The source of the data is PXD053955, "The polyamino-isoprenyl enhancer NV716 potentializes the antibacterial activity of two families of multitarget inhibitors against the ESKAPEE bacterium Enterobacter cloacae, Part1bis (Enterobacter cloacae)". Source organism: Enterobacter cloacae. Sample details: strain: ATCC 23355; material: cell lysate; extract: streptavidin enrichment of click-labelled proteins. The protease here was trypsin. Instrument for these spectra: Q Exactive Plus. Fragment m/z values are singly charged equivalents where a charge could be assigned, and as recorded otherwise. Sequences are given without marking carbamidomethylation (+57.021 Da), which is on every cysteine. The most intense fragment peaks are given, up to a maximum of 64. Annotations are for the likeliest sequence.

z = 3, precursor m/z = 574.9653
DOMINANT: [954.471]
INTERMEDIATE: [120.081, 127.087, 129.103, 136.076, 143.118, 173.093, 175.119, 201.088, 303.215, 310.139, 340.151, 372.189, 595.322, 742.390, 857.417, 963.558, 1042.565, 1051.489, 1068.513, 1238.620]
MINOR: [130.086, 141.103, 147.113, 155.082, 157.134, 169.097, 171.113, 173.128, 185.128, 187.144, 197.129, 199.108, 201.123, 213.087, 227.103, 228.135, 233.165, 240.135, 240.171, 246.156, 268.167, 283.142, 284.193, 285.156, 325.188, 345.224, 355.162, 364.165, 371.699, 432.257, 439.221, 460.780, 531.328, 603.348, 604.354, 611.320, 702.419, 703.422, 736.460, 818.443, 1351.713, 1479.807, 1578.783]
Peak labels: 120.081 is imm(F) | 136.076 is imm(Y) | 143.118 is LG-CO internal | 171.113 is LG internal | 173.093 is a2 | 175.119 is y1 | 201.088 is b2 | 213.087 is PD internal | 228.135 is IN internal | 285.156 is GIN internal | 303.215 is y2 | 325.188 is INP internal | 355.162 is b3-NH3 | 371.699 is y5^2 | 372.189 is b3 | 432.257 is y3 | 595.322 is y4 | 742.390 is y5 | 857.417 is y6 | 954.471 is y7 | 1051.489 is y8-NH3 | 1068.513 is y8 | 1238.620 is y10 | 1351.713 is y11
Putative IDs:
* AEK[+43.0058]LGINPDFYEKR | 90%
Calculated monoisotopic mass: 1721.8737 Da
Explained intensity: 64%
Bonds covered: 11 of 13
Taxon: Enterobacter cloacae
Observed mass: 1721.874 Da
Residues whose order the peaks leave open: A1-E2, G5-I6